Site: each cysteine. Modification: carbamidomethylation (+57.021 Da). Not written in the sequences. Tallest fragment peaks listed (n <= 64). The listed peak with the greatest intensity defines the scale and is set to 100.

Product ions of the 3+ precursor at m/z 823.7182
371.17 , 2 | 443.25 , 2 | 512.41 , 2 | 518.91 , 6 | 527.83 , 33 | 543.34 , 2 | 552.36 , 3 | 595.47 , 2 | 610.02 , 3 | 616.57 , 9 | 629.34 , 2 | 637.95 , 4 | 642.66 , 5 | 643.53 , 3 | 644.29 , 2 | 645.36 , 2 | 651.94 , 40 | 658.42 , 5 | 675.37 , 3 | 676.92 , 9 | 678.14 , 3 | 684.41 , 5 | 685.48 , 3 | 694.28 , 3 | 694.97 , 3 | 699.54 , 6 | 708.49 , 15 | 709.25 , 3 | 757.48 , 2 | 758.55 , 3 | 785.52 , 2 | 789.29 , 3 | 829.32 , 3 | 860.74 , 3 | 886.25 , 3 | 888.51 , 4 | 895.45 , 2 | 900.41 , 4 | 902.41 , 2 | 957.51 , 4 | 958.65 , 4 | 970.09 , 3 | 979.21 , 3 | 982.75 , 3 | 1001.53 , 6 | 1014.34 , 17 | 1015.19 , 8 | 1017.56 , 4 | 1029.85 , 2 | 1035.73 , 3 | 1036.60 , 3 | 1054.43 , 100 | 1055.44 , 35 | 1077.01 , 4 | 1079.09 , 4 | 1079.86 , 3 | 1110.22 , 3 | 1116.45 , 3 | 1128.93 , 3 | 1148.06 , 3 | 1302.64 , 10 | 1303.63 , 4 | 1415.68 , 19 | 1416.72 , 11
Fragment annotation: y4 512.41 | y6 684.41 | y8 900.41 | y9 957.51 | y10 1054.43 | y10²⁺ 527.83 | y18²⁺ 1014.34 | b6 757.48 | b7 888.51 | b8 1001.53 | b10²⁺ 616.57 | b11 1302.64 | b11²⁺ 651.94 | b12 1415.68 | b12²⁺ 708.49 | b14²⁺ 785.52 | y10-H2O 1036.60 | y10 13C 1055.44 | b11 13C 1303.63 | b12 13C 1416.72
Peptide: VGERWEMLDDAIPGTDGDFFAK - high
Error: +0.4 ppm | Intensity explained: 69% | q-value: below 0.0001 | Organism: Mus musculus | Measured neutral mass: 2468.133 Da | Order taken from the database: V1-R4, W5-E6, T15-D16, G17-D18, F19-K22

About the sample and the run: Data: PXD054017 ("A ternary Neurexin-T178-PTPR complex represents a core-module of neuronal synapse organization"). The study covers Mus musculus and Rattus norvegicus. Conditions of this sample: material: brain membrane fraction; treatment: affinity purification with anti-NRX1A; method: Orbitrap Elite, CID top10. Protein cleavage by trypsin. Fragment m/z values are accurate only to about 0.5.